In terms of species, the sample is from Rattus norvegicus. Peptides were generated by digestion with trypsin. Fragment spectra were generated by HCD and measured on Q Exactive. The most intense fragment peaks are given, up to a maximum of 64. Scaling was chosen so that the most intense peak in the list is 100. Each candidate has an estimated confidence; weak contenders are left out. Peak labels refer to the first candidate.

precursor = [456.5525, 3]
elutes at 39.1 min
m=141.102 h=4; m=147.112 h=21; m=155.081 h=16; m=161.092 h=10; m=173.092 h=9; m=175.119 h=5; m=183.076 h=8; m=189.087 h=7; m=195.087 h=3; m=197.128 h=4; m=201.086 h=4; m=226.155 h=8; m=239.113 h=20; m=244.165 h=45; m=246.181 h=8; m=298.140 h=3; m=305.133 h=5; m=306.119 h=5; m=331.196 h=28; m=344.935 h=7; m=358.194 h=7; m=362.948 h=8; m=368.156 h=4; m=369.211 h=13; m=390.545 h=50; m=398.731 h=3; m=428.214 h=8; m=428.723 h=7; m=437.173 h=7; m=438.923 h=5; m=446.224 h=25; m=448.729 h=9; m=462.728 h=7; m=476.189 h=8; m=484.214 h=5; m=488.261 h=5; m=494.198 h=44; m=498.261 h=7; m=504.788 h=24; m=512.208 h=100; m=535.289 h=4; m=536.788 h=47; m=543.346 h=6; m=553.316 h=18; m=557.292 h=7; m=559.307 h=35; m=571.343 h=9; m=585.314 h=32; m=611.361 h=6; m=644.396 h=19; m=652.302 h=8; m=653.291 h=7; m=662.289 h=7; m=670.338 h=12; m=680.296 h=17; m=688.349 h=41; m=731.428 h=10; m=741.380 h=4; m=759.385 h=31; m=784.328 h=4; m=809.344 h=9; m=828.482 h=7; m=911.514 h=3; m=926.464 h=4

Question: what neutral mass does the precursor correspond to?
The value is 1366.636 Da, the product of (m/z − 1.00728) and 3.

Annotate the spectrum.
y1 at 147.112; y2 at 244.165; y3 at 331.196; y4 at 446.224; y5 at 559.307; y6 at 688.349; y7 at 759.385; y8^2 at 428.723; b2 at 239.113; b3 at 368.156; b5 at 512.208; b6^2 at 305.133; b7 at 680.296; b8 at 809.344; y2-H2O at 226.155; y4-H2O at 428.214; y6-H2O at 670.338; y7-H2O at 741.380; b4-H2O at 437.173; b5-H2O at 494.198; b7-H2O at 662.289; a5 at 484.214; a7 at 652.302; internal-GP at 155.081; internal-AE-CO at 173.092; internal-AE-H2O at 183.076; internal-AE at 201.086; internal-PAE at 298.140

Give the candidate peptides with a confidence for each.
HTESGPAELDSPK (99%)